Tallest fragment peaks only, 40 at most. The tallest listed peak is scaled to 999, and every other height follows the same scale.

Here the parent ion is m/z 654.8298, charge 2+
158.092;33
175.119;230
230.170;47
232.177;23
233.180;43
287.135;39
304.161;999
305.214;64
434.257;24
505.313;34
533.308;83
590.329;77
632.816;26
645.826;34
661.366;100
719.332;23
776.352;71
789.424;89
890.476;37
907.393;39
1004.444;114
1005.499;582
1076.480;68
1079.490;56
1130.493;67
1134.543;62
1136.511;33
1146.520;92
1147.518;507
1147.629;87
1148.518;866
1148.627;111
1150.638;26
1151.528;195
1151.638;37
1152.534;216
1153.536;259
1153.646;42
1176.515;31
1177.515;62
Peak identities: 175.119 is y1+, 304.161 is y2+, 719.332 is y6+, 776.352 is y7+, 907.393 is y8+, 533.308 is b2+, 590.329 is b3+, 661.366 is b4+, 789.424 is b5+, 890.476 is b6+, 1005.499 is b7+, 1134.543 is b8+, 158.092 is y1-NH3+, 287.135 is y2-NH3+, 505.313 is a2+, 645.826 is parent-H2O++, 305.214 is tag ion
Peptide call: [TMTpro]-PMGAQTDER
Estimated confidence: 99%
Formula: C47[13C]7H90N14[15N]2O19S
Calculated monoisotopic mass: 1307.6464 Da
Error: -1.1 ppm
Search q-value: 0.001
Protein match: WD repeat and FYVE domain-containing protein 3 (Wdfy3, Q6VNB8)
Residues: 2737-2745
Neutral mass: 1307.645 Da
Residues the ladder does not order: none

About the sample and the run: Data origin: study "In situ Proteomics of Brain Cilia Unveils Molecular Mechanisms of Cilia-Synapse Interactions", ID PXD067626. The sample analysed here came from Mus musculus. Conditions of this sample: extract: streptavidin-enriched biotinylated proteins; fraction: fraction 3. Protein digestion was performed with trypsin. Tandem mass spectra were obtained by HCD.